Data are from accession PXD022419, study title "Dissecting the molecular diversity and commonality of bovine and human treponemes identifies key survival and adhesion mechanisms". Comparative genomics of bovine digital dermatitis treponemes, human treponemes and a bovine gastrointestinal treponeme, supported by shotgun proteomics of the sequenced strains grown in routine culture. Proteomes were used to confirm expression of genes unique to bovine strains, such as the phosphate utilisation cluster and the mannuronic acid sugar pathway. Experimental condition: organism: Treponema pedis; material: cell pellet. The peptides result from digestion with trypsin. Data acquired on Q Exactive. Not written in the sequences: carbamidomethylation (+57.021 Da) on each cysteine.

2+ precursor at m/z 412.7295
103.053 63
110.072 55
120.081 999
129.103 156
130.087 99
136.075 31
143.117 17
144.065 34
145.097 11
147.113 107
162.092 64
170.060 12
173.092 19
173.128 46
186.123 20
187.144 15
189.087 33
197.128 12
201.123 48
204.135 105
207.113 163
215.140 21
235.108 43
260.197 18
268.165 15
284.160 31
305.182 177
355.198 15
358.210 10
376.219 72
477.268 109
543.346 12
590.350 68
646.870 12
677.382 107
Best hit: FSLTATGK
Confidence: 0.99
Mods: none | Theoretical neutral mass: 823.4440 Da | Error: +0.6 ppm | Bond coverage: 7 of 7 | Stretches of unproven order: none
Peak labels: 120.081: F immonium, 129.103: y1-18, 130.087: y1-17, 145.097: internal TA-28, 147.113: y1, 173.092: internal TA, 173.128: internal SL-28, 186.123: y2-18, 187.144: internal LT-28, 197.128: internal LT-18, 201.123: internal SL, 204.135: y2, 207.113: a2, 215.140: internal LT, 235.108: b2, 305.182: y3, 358.210: y4-18, 376.219: y4, 477.268: y5, 590.350: y6, 677.382: y7